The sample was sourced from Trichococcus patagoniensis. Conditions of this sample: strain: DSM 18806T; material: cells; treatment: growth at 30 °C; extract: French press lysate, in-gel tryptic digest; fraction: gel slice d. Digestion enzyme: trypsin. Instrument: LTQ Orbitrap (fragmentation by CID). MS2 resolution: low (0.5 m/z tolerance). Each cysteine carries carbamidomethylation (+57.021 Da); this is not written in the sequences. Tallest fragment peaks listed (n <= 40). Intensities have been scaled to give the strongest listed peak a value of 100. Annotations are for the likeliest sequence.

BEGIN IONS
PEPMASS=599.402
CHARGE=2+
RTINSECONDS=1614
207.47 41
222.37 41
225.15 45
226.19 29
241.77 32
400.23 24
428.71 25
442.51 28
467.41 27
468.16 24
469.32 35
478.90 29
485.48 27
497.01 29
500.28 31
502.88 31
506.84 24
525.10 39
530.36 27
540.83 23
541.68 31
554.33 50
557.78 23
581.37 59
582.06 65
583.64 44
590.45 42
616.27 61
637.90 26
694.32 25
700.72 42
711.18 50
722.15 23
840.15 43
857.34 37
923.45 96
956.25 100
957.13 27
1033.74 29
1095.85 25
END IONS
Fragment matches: 956.25 -> y8 | 923.45 -> b8 | 590.45 -> p-18^2 | 857.34 -> y7 | 241.77 -> b2 | 478.90 -> y8^2 | 957.13 -> y8 13C
Ranked matches:
#1 LQVDIIKLKK (high, 90%)
Modified residues: none
Calculated monoisotopic mass: 1196.7856 Da
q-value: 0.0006
Protein match: 3-hydroxyacyl-[acyl-carrier-protein] dehydratase FabZ (fabZ, A0A2T5IKF2)
Residues: 107-116
Species: Trichococcus patagoniensis
Order not shown by the fragments: L1-Q2, D4-L8